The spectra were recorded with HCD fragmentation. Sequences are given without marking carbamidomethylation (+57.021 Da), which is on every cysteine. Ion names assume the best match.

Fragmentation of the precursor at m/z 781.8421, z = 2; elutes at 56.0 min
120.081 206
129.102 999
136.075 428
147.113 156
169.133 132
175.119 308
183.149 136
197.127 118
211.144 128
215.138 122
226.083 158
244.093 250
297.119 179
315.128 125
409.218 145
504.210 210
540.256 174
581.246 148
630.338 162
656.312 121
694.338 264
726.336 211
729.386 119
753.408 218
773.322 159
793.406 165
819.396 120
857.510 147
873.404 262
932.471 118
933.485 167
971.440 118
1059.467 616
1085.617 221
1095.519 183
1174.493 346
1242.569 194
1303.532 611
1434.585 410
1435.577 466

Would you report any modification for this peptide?
None.

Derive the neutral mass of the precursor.
The neutral mass is 1561.670 Da, from (m/z − 1.00728) × 2.

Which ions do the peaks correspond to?
175.12 y1
409.22 y3
540.26 y4
726.34 y5
873.40 y6
1059.47 y8
1174.49 y9
1303.53 y10
1434.59 y11
504.21 b4
773.32 prec-NH3 2+
120.08 imm(F)
1435.58 y11 iso1

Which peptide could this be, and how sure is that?
KMEDGEFWMSFR 99%

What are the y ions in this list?
y1, y3, y4, y5, y6, y8, y9, y10 and y11.

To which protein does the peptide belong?
Calpain-1 catalytic subunit (CAPN1, P07384), residues 328 to 339.

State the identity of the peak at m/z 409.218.
That's y3 at m/z 409.218, in other words the last 3 residues (SFR), charge 1+.